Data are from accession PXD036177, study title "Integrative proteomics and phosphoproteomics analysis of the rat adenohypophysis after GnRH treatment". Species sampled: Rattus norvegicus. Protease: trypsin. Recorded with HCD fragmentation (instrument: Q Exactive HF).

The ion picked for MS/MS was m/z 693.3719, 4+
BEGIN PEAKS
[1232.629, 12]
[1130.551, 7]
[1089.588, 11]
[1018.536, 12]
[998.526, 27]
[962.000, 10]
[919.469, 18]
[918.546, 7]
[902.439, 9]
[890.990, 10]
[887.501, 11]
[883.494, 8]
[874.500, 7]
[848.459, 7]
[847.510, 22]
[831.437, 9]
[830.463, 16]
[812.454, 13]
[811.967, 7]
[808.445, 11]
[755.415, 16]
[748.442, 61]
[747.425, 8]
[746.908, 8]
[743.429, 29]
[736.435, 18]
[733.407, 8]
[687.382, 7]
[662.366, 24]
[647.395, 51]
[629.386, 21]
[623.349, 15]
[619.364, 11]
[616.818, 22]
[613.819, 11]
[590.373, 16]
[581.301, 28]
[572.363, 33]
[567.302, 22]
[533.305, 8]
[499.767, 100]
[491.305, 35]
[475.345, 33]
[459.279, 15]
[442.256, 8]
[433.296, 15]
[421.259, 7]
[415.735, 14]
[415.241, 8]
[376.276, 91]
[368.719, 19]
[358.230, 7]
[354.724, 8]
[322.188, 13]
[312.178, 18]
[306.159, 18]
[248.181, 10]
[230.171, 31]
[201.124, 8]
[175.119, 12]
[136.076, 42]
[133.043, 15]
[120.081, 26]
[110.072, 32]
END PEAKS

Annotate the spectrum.
110.072 is H immonium; 133.043 is C(cam) immonium; 230.171 is tag ion; 322.188 is internal IHA; 358.230 is b1; 376.276 is y1; 421.259 is internal GLIH; 442.256 is b2-17; 459.279 is b2; 491.305 is y2; 572.363 is b3; 613.819 is y9(2+); 619.364 is y3; 629.386 is b4; 733.407 is y4; 743.429 is b5; 746.908 is y12-17(2+); 755.415 is y12(2+); 811.967 is y13(2+); 812.454 is b6-18; 830.463 is b6; 890.990 is y15(2+); 902.439 is y6-17; 919.469 is y6; 962.000 is y16-18(2+); 1018.536 is y7; 1089.588 is y8; 1130.551 is b9-18

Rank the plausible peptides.
(+229.16)-QTIGNSC(+57.02)GTIGLIHAVAN(+0.98)NQDK(+229.16) (confidence 85%); (+229.16)-QTIGNSC(+57.02)GTIGLIHAVANN(+0.98)QDK(+229.16) (confidence 10%)
Same sequence; the site is what is uncertain.